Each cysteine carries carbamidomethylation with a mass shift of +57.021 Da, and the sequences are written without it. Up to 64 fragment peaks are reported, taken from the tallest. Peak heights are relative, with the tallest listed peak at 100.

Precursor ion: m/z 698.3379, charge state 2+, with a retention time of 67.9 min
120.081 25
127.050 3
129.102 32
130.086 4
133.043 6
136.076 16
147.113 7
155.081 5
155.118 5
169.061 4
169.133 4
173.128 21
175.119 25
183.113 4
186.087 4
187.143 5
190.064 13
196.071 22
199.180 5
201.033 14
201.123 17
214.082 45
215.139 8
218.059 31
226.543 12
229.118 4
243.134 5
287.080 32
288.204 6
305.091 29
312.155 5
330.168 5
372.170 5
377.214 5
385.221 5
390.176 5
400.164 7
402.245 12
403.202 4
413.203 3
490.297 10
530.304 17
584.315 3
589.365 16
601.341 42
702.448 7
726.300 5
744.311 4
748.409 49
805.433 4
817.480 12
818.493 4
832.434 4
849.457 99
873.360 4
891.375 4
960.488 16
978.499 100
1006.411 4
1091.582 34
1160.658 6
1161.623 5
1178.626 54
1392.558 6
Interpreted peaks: F immonium at 120.081 | C(cam) immonium at 133.043 | internal SL-CO at 173.128 | y1 at 175.119 | internal SL-H2O at 183.113 | a2 at 190.064 | internal SL at 201.123 | internal LE-CO at 215.139 | b2 at 218.059 | internal LE at 243.134 | b3-H2O at 287.080 | y2 at 288.204 | b3 at 305.091 | internal SLE-H2O at 312.155 | internal SLE at 330.168 | y3-NH3 at 385.221 | b4-H2O at 400.164 | y3 at 402.245 | y4 at 530.304 | y5-NH3 at 584.315 | y5 at 601.341 | y6 at 748.409 | y7-NH3 at 832.434 | y7 at 849.457 | y8-H2O at 960.488 | y8 at 978.499 | y9 at 1091.582
Best match: GCSLETFAQNLR
Chance of being right: 0.99
Next best: nothing close
Formula: C58H94N18O20S | Mass error: -0.0 ppm | Source protein: 3-oxoacyl-[acyl-carrier-protein] synthase 2 (Ferpe_0891, H9UBW0) | Protein positions: 17-28 | Species: Fervidobacterium pennivorans | Precursor neutral mass: 1394.661 Da

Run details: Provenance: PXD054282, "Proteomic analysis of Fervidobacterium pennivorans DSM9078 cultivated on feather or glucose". Sample organism: Fervidobacterium pennivorans DSM 9078. Recorded for this sample: strain: DSM 9078; genome: CP003260. The peptides result from digestion with trypsin. Measured on Orbitrap Exploris 480.